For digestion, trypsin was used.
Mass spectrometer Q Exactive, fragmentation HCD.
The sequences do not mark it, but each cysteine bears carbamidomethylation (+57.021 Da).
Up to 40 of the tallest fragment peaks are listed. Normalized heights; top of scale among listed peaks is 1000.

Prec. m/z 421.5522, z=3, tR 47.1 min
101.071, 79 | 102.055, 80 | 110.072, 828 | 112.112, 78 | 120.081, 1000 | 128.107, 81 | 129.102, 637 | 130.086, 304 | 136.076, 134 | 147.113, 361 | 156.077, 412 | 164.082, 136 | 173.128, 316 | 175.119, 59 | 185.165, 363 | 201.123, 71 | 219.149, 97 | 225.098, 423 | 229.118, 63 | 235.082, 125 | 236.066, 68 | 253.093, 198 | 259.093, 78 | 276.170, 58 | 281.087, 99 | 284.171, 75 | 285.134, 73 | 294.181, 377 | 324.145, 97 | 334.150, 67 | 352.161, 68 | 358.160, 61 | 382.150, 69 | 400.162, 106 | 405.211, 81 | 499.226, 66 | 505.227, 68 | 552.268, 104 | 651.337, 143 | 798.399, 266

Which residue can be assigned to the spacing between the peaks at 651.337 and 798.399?
The interval measures 147.062 and matches phenylalanine (F), residue mass 147.068.

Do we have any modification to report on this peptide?
The answer is no.

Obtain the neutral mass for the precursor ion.
Mass (neutral) 1261.635 Da, computed as (m/z − 1.00728) × 3.

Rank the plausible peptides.
#1 LVDHFVEEFK [confident]

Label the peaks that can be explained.
120.081 imm(F)
110.072 imm(H)
129.102 y1-H2O+
225.098 int(DH-CO)
294.181 y2+
185.165 a2+
147.113 y1+
130.086 y1-NH3+
798.399 y6+
253.093 int(DH)
651.337 y5+
400.162 int(DHF)
552.268 y4+
405.211 y3-H2O+
102.055 imm(E)
259.093 int(EE)
285.134 int(HF)
201.123 int(VE-CO)
352.161 int(VDH)
505.227 int(FVEE)
499.226 int(VDHF)
229.118 int(VE)
358.160 int(VEE)
276.170 y2-H2O+